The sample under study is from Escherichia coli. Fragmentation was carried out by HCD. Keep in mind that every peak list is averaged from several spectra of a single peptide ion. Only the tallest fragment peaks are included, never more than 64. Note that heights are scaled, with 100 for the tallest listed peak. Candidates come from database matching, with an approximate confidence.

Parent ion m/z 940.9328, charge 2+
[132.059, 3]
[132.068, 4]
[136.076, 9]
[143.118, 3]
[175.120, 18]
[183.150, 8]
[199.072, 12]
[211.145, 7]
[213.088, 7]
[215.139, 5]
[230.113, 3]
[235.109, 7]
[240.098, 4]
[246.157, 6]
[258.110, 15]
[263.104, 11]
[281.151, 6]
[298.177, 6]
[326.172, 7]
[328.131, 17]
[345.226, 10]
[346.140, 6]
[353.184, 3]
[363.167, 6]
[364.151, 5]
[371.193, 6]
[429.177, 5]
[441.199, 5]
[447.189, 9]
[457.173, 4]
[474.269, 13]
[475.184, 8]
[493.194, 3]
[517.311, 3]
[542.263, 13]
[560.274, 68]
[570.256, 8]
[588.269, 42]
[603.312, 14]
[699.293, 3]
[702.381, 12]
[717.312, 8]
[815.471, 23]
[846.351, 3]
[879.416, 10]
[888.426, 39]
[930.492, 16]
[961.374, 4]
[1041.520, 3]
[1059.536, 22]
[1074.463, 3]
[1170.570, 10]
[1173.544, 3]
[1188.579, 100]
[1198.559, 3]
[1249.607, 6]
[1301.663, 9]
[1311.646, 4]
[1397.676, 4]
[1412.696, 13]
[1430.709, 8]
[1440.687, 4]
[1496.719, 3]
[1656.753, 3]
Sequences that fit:
1) FDM[Carbamidomethyl]EIEEDLVEEVAR, 0.95
Formula: C80H125N19O31S
Calculated mass: 1879.8510 Da
Bond coverage: 13 of 14
Order taken from the database: F1-D2
Peak annotations:
[132.059, 3] ?
[132.068, 4] ?
[136.076, 9] ?
[143.118, 3] ?
[175.120, 18] y1
[183.150, 8] ?
[199.072, 12] ?
[211.145, 7] ?
[213.088, 7] ?
[215.139, 5] ?
[230.113, 3] ?
[235.109, 7] a2
[240.098, 4] ?
[246.157, 6] y2
[258.110, 15] ?
[263.104, 11] b2
[281.151, 6] ?
[298.177, 6] ?
[326.172, 7] ?
[328.131, 17] ?
[345.226, 10] y3
[346.140, 6] ?
[353.184, 3] ?
[363.167, 6] ?
[364.151, 5] ?
[371.193, 6] ?
[429.177, 5] ?
[441.199, 5] ?
[447.189, 9] ?
[457.173, 4] ?
[474.269, 13] y4
[475.184, 8] ?
[493.194, 3] ?
[517.311, 3] ?
[542.263, 13] ?
[560.274, 68] ?
[570.256, 8] ?
[588.269, 42] ?
[603.312, 14] y5
[699.293, 3] ?
[702.381, 12] y6
[717.312, 8] ?
[815.471, 23] y7
[846.351, 3] ?
[879.416, 10] ?
[888.426, 39] ?
[930.492, 16] y8
[961.374, 4] ?
[1041.520, 3] y9-H2O
[1059.536, 22] y9
[1074.463, 3] ?
[1170.570, 10] y10-H2O
[1173.544, 3] ?
[1188.579, 100] y10
[1198.559, 3] ?
[1249.607, 6] ?
[1301.663, 9] y11
[1311.646, 4] ?
[1397.676, 4] ?
[1412.696, 13] y12-H2O
[1430.709, 8] y12
[1440.687, 4] ?
[1496.719, 3] ?
[1656.753, 3] ?